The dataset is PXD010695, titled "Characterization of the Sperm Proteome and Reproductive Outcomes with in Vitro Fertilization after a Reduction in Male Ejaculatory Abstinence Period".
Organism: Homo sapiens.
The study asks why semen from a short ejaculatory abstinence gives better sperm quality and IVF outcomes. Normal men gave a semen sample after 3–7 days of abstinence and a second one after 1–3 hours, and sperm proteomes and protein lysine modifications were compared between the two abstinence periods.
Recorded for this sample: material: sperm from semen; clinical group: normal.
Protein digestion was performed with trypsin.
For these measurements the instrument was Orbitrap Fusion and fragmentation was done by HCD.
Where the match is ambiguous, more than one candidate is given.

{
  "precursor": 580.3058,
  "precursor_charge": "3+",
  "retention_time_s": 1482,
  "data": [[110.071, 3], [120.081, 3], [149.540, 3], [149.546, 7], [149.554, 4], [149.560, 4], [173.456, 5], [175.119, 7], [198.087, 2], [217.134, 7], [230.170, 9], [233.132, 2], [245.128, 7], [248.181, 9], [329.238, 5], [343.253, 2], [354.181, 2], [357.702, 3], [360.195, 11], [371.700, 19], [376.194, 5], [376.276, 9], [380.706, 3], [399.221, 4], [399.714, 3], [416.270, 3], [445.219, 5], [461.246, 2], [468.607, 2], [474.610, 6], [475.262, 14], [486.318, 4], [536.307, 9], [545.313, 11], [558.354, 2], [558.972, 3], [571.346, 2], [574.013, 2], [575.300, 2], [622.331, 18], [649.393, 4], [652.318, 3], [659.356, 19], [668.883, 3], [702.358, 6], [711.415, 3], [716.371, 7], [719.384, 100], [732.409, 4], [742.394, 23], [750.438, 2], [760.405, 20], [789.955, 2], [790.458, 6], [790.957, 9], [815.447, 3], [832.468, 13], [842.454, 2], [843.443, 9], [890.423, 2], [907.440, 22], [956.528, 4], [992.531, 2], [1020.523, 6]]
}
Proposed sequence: [TMT6plex]-VSENTM[Oxidation]LPFVSNR
Assignment confidence: 0.99
Modifications: a TMT 6/10/11-plex tag on the N-terminus and oxidation on M6
Elemental formula: C72[13C]4H124N19[15N]O24S
Theoretical neutral mass: 1737.8923 Da
Matched intensity: 67%
Cleavages seen: 11 of 12
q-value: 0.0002
Protein match: Tektin-3 (TEKT3, Q9BXF9)
Location: 75-87
Species: Homo sapiens
Precursor neutral mass: 1737.896 Da
Annotated peaks:
120.081  F immonium
175.119  y_1
217.134  internal-PF-CO
230.170  whole tag
245.128  internal-PF
329.238  b_1
360.195  y_6²⁺
376.194  y_3
416.270  b_2
475.262  y_4
545.313  b_3
558.972  prec-CH4SO³⁺
622.331  y_5
659.356  b_4
702.358  y_6-NH3
719.384  y_6
732.409  a_5
742.394  b_5-H2O
760.405  b_5
815.447  y_7-NH3
832.468  y_7
843.443  b_6-CH4SO
907.440  b_6
956.528  b_7-CH4SO
992.531  a_7
1020.523  b_7